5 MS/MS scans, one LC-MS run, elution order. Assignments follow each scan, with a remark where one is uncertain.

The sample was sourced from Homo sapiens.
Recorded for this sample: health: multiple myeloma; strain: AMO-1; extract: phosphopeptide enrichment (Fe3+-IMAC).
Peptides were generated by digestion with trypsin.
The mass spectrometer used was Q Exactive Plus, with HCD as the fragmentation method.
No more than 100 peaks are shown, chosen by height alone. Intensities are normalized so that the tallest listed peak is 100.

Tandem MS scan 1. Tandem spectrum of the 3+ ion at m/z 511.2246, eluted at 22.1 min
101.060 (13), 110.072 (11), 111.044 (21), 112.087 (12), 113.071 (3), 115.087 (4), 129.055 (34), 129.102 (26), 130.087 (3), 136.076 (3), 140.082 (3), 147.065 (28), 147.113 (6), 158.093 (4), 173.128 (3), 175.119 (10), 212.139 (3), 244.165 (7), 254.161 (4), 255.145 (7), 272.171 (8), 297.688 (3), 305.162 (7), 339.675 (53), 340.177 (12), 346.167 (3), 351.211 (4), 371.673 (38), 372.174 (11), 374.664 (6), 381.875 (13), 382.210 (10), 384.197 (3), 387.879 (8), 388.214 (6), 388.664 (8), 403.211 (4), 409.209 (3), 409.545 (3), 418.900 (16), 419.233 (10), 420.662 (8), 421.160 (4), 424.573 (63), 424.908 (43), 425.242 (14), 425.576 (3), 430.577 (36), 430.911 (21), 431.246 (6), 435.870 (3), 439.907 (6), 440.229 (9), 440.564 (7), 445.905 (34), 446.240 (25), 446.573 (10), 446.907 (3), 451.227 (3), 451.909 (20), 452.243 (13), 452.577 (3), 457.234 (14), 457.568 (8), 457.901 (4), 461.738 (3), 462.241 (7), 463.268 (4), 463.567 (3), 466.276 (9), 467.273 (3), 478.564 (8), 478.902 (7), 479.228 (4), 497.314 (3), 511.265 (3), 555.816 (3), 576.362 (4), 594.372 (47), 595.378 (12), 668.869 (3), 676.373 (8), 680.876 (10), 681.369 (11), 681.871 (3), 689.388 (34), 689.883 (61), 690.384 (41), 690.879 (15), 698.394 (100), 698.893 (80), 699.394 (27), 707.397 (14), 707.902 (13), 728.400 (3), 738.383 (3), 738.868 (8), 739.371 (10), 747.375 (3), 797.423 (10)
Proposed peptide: S(ph)GM(ox)RSRS(ph)PPRPK (prob. 60%) / SGM(ox)RS(ph)RS(ph)PPRPK (prob. 25%)
Taxon: Homo sapiens
Ion assignments, assuming the first:
R-NH3 immonium: 112.087
y1-H2O+: 129.102
y1-NH3+: 130.087
y1+: 147.113
y2+: 244.165
y5++: 297.688
b7-H3PO4++: 420.662
b7-H3PO4++ iso1: 421.160
precursor-H3PO4+++: 478.564
precursor-H3PO4+++ iso1: 478.902
y4+: 497.314
y5+: 594.372
y5+ iso1: 595.378

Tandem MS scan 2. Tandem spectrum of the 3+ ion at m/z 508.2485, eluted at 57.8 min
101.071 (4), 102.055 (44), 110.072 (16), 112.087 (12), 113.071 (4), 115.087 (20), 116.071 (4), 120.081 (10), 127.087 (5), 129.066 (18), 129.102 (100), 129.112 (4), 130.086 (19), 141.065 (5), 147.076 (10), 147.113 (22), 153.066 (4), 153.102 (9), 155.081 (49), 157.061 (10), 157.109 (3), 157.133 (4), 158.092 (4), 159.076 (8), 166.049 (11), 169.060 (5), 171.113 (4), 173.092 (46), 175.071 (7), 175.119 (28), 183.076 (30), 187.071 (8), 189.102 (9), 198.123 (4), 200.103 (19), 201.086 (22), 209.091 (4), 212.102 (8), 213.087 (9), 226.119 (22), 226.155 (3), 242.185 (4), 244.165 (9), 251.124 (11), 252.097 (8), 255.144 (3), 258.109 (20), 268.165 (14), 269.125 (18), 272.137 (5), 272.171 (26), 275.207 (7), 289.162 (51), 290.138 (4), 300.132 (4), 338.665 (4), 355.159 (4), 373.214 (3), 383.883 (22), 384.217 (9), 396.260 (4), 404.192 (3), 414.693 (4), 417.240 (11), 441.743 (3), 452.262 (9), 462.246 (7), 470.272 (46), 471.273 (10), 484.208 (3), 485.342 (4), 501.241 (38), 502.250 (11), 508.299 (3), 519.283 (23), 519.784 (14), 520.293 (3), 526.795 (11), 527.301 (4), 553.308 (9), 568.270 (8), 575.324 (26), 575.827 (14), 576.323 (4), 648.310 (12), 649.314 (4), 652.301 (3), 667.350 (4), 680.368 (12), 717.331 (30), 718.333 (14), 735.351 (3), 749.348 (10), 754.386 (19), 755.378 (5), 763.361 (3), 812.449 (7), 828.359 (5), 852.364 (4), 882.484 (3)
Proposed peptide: SSTPGLKSNT(ph)PTPR (prob. 90%) / SSTPGLKS(ph)NTPTPR (prob. 5%)
Molecular formula: C60H104N19O25P | Precursor mass error: +3.2 ppm | Explained intensity: 25% | Cleavages seen: 5 of 13 | Taxon: Homo sapiens
Ion assignments, assuming the first:
R-NH3 immonium: 112.087
R immonium: 129.112
a2+: 147.076
b2-H2O+: 157.061
y1-H2O+: 157.109
y1-NH3+: 158.092
b2+: 175.071
y1+: 175.119
y2-NH3+: 255.144
b3-H2O+: 258.109
PGL internal: 268.165
y2+: 272.171
b4-H2O+: 355.159
PGLK internal: 396.260
y8-H3PO4++: 441.743
y4-H2O+: 452.262
y4+: 470.272
y4+ iso1: 471.273
y10-H3PO4++: 526.795
y10-H3PO4++ iso1: 527.301
y5-H3PO4+: 553.308
y11-H3PO4++: 575.324
y11-H3PO4++ iso1: 575.827
y6-H3PO4+: 667.350
y7-H3PO4+: 754.386
y7+: 852.364
y8-H3PO4+: 882.484

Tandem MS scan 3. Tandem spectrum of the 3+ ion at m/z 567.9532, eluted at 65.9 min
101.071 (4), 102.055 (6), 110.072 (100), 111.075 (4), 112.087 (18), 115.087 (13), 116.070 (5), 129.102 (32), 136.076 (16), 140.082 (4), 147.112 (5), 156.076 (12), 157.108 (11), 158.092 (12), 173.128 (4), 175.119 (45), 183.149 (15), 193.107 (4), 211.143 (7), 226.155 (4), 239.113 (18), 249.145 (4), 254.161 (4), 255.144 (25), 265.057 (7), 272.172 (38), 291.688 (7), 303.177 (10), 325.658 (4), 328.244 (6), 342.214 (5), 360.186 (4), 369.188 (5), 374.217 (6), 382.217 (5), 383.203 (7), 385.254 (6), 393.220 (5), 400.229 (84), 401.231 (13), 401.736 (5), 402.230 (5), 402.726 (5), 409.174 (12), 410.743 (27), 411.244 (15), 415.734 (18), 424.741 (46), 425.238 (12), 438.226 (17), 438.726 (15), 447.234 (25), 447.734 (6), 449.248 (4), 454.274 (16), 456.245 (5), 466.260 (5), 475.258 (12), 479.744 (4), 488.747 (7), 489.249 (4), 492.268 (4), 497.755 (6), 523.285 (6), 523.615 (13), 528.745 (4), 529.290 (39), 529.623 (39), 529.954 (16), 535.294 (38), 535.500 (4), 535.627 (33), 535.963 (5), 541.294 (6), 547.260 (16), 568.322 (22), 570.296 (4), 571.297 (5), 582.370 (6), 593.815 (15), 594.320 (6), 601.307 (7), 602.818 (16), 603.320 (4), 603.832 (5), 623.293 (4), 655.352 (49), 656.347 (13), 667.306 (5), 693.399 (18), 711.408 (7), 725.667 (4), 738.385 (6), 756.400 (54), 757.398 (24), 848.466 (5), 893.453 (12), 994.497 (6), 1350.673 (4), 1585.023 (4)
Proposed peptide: RKDPLTHTSNS(ph)LPR (prob. 80%) / RKDPLTHTS(ph)NSLPR (prob. 15%)
Taxon: Homo sapiens
Ion assignments, assuming the first:
H immonium: 110.072
H immonium iso1: 111.075
R-NH3 immonium: 112.087
y1-H2O+: 157.108
y1-NH3+: 158.092
y1+: 175.119
PL-CO internal: 183.149
PL internal: 211.143
TH internal: 239.113
b4++: 249.145
y2-H2O+: 254.161
y2-NH3+: 255.144
y2+: 272.172
b3-H2O+: 382.217
b3-NH3+: 383.203
y3+: 385.254
b3+: 400.229
b3+ iso1: 401.231
b7-H2O++: 415.734
b7++: 424.741
y8-H3PO4++: 447.234
y8-H3PO4++ iso1: 447.734
PLTH internal: 449.248
y4-H3PO4+: 454.274
b8-H2O++: 466.260
b8++: 475.258
y9-H3PO4++: 497.755
precursor-H3PO4+++: 535.294
precursor-H3PO4+++ iso1: 535.627
precursor-H3PO4+++ iso2: 535.963
y11-H3PO4++: 602.818
y11-H3PO4++ iso1: 603.320
y6-H3PO4+: 655.352
b6-H2O+: 693.399
b6+: 711.408
y7-H3PO4+: 756.400
y7-H3PO4+ iso1: 757.398
b7+: 848.466
y8-H3PO4+: 893.453
y9-H3PO4+: 994.497

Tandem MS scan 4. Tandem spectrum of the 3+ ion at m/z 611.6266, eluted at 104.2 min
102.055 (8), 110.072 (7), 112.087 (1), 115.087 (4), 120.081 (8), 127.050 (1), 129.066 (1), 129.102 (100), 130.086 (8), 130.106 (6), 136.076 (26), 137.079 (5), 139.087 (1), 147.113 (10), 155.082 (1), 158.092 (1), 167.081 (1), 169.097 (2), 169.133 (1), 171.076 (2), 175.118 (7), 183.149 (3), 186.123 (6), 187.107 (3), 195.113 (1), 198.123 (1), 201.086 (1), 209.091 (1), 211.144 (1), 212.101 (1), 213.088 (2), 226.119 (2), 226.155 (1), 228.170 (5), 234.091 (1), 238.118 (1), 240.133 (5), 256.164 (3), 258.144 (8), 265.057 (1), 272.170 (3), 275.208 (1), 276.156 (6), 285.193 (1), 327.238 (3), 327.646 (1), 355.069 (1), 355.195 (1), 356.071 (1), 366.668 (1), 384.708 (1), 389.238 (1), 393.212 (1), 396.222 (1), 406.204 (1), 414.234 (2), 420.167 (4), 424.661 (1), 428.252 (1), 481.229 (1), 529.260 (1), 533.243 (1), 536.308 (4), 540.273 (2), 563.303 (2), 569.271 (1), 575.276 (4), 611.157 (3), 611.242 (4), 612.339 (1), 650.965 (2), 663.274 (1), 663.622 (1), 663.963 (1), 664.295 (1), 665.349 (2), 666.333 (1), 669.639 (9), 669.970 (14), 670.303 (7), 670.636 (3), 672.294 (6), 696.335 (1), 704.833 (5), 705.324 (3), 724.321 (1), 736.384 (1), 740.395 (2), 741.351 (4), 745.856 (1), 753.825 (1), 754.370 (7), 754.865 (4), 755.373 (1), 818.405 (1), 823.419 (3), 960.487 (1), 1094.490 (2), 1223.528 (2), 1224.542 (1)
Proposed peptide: VKVGKEDSS(ph)SAEFLEK (prob. 50%) / VKVGKEDS(ph)SSAEFLEK (prob. 45%)
Taxon: Homo sapiens
Ion assignments, assuming the first:
E immonium: 102.055
F immonium: 120.081
y1-H2O+: 129.102
y1-NH3+: 130.086
y1-H2O+ iso1: 130.106
y1+: 147.113
b2-NH3+: 211.144
b2+: 228.170
y2-H2O+: 258.144
y2+: 276.156
KVG internal: 285.193
b3+: 327.238
y3+: 389.238
VGKE internal: 414.234
y4+: 536.308
y5+: 665.349
y13-H3PO4++: 704.833
y6+: 736.384
y13++: 753.825
y14-H3PO4++: 754.370
y14-H3PO4++ iso1: 754.865
y14-H3PO4++ iso2: 755.373
y15-H3PO4++: 818.405
y7+: 823.419
y10-H3PO4+: 1094.490
y11-H3PO4+: 1223.528

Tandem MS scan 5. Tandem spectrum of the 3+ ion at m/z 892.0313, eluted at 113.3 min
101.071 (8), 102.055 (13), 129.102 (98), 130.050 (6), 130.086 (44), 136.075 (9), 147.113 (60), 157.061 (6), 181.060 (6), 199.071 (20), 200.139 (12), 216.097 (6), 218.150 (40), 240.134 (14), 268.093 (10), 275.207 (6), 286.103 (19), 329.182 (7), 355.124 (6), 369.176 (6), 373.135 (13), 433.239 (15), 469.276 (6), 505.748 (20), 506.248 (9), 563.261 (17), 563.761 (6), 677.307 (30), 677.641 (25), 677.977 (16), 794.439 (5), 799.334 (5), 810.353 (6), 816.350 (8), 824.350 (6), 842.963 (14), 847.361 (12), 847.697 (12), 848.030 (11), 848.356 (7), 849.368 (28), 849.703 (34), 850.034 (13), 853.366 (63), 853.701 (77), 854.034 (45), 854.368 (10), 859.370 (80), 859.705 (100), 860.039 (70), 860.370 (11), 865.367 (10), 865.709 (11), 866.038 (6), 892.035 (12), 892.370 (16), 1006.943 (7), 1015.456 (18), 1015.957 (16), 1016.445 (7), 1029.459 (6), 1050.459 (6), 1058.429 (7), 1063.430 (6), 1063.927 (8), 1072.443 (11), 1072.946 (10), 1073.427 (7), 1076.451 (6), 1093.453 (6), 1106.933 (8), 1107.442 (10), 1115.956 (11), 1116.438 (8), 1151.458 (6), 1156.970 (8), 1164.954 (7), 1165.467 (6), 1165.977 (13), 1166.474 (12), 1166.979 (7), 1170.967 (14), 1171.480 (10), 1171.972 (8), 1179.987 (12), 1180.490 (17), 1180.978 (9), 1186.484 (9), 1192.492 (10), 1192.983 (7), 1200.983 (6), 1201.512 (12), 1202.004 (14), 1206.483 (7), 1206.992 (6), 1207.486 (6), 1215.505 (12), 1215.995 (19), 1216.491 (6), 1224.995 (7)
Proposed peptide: (ac)-SSSSSS(ph)PRETYEEDREYESQAK (prob. 55%) / (ac)-SSSS(ph)SSPRETYEEDREYESQAK (prob. 20%) / (ac)-SS(ph)SSSSPRETYEEDREYESQAK (prob. 5%) / (ac)-SSSSS(ph)SPRETYEEDREYESQAK (prob. 5%)
Taxon: Homo sapiens
Ion assignments, assuming the first:
Q immonium: 101.071
a1+: 102.055
y1-H2O+: 129.102
b1+: 130.050
y1-NH3+: 130.086
Y immonium: 136.075
y1+: 147.113
b2-H2O+: 199.071
y2-H2O+: 200.139
SQ internal: 216.097
y2+: 218.150
b3-H2O+: 286.103
y3-NH3+: 329.182
b4-H2O+: 373.135
y4+: 433.239
y8++: 505.748
y8++ iso1: 506.248
y9++: 563.261
y9++ iso1: 563.761
precursor-H3PO4+++: 859.370
precursor-H3PO4+++ iso1: 859.705
precursor-H3PO4+++ iso2: 860.039
precursor-H3PO4+++ iso3: 860.370
precursor+++: 892.035
precursor+++ iso1: 892.370
y16-NH3++: 1006.943
y16++: 1015.456
y16++ iso1: 1015.957
b18-H3PO4++: 1072.443
b18-H3PO4++ iso1: 1072.946
b19-H3PO4++: 1115.956
b20-H3PO4++: 1179.987
b20-H3PO4++ iso1: 1180.490
b21-H3PO4++: 1215.505